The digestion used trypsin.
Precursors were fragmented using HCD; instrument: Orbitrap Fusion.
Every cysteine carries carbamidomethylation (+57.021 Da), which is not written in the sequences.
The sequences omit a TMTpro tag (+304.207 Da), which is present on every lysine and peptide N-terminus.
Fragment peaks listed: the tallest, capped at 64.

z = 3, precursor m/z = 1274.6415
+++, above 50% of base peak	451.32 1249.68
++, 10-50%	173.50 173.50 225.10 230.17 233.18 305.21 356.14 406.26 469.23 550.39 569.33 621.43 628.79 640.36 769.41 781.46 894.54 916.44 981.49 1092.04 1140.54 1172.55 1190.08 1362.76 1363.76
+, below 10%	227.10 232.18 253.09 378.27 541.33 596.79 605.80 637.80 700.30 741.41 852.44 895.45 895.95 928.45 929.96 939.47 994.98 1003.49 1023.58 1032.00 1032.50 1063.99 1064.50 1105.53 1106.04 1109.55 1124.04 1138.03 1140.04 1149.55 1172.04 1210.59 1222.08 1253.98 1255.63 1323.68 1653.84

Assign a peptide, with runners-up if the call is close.
TYAEM(ox)EQTITLDHSEGFSVLPEELCAVK - 99%

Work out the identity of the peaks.
451.32 -> y1; 550.39 -> y2; 621.43 -> y3; 781.46 -> y4; 894.54 -> y5; 1023.58 -> y6; 1249.68 -> y8; 1362.76 -> y9; 406.26 -> b1; 569.33 -> b2; 640.36 -> b3; 769.41 -> b4; 916.44 -> b5; 1063.99 -> b16++; 852.44 -> b5-CH4SO; 981.49 -> b6-CH4SO; 1109.55 -> b7-CH4SO; 1210.59 -> b8-CH4SO; 1323.68 -> b9-CH4SO; 1172.04 -> b18-H2O++; 1222.08 -> b19-NH3++; 378.27 -> a1; 541.33 -> a2; 741.41 -> a4; 225.10 -> internal HS; 227.10 -> internal PE; 253.09 -> internal DH; 356.14 -> internal PEE; 469.23 -> internal LPEE; 700.30 -> internal PEELCA; 305.21 -> tag ion; 1064.50 -> b16++ 13C; 1172.55 -> b18-H2O++ 13C; 1363.76 -> y9 13C

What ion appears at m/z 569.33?
m/z 569.33 is labelled b2, which refers to the first 2 residues (TY), charge 1+.

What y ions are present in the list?
y1, y2, y3, y4, y5, y6, y8 and y9.

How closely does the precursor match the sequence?
m/z (calc) = 1274.6418; error = -0.3 ppm.